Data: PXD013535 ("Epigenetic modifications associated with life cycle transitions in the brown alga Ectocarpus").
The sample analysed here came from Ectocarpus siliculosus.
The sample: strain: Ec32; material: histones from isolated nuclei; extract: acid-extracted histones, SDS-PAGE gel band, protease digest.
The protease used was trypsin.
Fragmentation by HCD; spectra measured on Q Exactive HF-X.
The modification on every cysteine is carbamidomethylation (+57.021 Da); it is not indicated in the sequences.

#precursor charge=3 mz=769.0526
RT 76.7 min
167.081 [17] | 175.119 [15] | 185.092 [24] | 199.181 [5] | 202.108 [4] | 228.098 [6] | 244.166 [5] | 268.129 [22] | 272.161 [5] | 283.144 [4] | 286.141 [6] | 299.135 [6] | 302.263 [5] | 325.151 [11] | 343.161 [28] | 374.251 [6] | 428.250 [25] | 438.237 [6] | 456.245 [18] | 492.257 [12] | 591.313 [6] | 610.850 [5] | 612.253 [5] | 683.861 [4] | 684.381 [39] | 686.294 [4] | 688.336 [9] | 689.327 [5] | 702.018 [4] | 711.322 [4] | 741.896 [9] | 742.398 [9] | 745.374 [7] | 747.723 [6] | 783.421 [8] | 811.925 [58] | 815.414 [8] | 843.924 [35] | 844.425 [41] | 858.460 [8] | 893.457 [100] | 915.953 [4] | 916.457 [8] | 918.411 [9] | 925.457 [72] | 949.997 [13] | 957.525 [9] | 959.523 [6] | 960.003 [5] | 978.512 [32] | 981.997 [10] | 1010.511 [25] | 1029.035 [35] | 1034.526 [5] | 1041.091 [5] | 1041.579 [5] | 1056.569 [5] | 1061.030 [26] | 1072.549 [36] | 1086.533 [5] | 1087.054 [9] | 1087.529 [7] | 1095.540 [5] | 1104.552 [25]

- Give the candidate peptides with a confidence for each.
  PSTGIYGM[+15.9949]DFFVVLNRPGYR, probability 99%

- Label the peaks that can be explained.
  - 175.119: y1
- 492.257: y4
- 610.850: y10++
- 684.381: y11++
- 741.896: y12++
- 815.414: y13++
- 843.924: y14++
- 925.457: y15++
- 981.997: y16++
- 1010.511: y17++
- 1061.030: y18++
- 1104.552: y19++
- 185.092: b2
- 286.141: b3
- 343.161: b4
- 456.245: b5
- 745.374: y6-NH3
- 858.460: y7-NH3
- 957.525: y8-NH3
- 811.925: y14-CH4SO++
- 893.457: y15-CH4SO++
- 916.457: y15-H2O++
- 949.997: y16-CH4SO++
- 978.512: y17-CH4SO++
- 1029.035: y18-CH4SO++
- 1072.549: y19-CH4SO++
- 1095.540: y19-H2O++
- 167.081: b2-H2O
- 268.129: b3-H2O
- 325.151: b4-H2O
- 428.250: a5
- 747.723: precursor-CH4SO+++
- 272.161: int(TGI)
- 742.398: y12++ isotope
- 844.425: y14++ isotope

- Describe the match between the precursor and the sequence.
  Expected m/z 769.0527; deviation -0.1 ppm.

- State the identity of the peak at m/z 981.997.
  That's y16++ at m/z 981.997, in other words the last 16 residues (IYGMDFFVVLNRPGYR), charge 2+.